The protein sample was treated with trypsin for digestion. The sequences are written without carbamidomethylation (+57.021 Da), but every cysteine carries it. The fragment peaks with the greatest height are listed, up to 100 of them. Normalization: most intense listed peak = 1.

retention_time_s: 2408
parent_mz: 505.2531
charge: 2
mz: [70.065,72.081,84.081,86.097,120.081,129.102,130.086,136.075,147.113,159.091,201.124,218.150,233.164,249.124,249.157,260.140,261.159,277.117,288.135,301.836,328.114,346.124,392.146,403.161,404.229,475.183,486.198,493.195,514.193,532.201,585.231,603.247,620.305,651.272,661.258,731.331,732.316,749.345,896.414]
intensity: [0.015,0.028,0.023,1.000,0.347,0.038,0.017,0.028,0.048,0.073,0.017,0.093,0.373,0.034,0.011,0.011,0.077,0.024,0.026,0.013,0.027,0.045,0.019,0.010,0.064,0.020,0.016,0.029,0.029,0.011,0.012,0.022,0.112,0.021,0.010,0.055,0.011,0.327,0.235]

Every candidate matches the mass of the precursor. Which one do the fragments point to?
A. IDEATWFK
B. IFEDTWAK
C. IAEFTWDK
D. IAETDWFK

B, IFEDTWAK. Looking at matched b and y ions, we get 2 for A, 7 for B, 2 for C and 2 for D.

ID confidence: very high, 99%
Matched peaks:
86.10 → L/I immonium
233.16 → a2
120.08 → F immonium
749.35 → y6
896.41 → y7
620.31 → y5
218.15 → y2
261.16 → b2
159.09 → W immonium
404.23 → y3
731.33 → y6-H2O
147.11 → y1
346.12 → internal EDT
129.10 → y1-H2O
249.12 → internal FE-CO
493.20 → internal FEDT
328.11 → internal EDT-H2O
288.14 → internal TW
277.12 → internal FE
84.08 → K-NH3 immonium
392.15 → internal FED
130.09 → y1-NH3
201.12 → y2-NH3
260.14 → internal TW-CO
532.20 → internal EDTW
732.32 → y6-NH3
403.16 → internal DTW